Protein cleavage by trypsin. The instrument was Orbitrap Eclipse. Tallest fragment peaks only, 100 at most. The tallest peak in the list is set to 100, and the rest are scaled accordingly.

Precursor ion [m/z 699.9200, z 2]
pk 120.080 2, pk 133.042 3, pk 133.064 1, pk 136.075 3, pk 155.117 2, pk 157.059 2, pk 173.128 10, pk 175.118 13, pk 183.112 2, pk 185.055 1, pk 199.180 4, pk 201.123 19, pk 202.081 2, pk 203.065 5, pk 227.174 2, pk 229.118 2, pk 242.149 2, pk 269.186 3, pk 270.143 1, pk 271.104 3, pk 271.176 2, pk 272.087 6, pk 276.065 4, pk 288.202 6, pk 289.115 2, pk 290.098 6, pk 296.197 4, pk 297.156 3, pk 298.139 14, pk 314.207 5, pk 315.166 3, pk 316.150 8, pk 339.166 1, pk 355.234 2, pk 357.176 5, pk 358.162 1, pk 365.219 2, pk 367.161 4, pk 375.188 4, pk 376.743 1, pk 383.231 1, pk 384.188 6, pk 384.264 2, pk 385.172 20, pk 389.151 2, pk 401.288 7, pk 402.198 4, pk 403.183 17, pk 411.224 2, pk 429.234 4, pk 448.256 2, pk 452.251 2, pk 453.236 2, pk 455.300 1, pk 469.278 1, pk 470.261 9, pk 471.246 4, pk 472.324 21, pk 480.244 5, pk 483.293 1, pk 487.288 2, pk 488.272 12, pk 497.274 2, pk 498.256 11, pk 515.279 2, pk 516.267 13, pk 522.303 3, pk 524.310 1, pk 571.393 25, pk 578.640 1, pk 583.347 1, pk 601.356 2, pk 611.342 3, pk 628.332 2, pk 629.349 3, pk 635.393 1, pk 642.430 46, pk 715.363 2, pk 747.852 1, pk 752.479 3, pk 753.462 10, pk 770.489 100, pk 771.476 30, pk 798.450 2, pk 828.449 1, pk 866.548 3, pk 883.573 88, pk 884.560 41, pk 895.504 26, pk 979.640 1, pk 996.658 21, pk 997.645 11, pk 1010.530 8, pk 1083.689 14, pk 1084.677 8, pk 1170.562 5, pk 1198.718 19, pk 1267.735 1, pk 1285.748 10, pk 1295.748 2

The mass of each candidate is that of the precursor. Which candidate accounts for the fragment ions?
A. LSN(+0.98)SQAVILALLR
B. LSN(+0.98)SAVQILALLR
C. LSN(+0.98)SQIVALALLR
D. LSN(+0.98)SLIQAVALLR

Candidate D. Matching b and y ions: 11 for A, 11 for B, 11 for C and 18 for D.

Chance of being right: 98%
Annotated peaks: 175.12 y1; 288.20 y2; 401.29 y3; 472.32 y4; 571.39 y5; 642.43 y6; 770.49 y7; 883.57 y8; 996.66 y9; 1083.69 y10; 1198.72 y11; 1285.75 y12; 201.12 b2; 316.15 b3; 403.18 b4; 516.27 b5; 629.35 b6; 828.45 b8; 271.18 y2-NH3; 384.26 y3-NH3; 455.30 y4-NH3; 753.46 y7-NH3; 866.55 y8-NH3; 1267.74 y12-H2O; 183.11 b2-H2O; 298.14 b3-H2O; 385.17 b4-H2O; 498.26 b5-H2O; 611.34 b6-H2O; 173.13 a2; 375.19 a4; 488.27 a5; 601.36 a6; 185.06 internal-SN(+0.98)-H2O; 199.18 internal-LI-CO; 203.07 internal-SN(+0.98); 227.17 internal-LI; 242.15 internal-IQ; 272.09 internal-SN(+0.98)S-H2O; 290.10 internal-SN(+0.98)S; 296.20 internal-SLI-H2O; 314.21 internal-SLI; 355.23 internal-LIQ; 429.23 internal-N(+0.98)SLI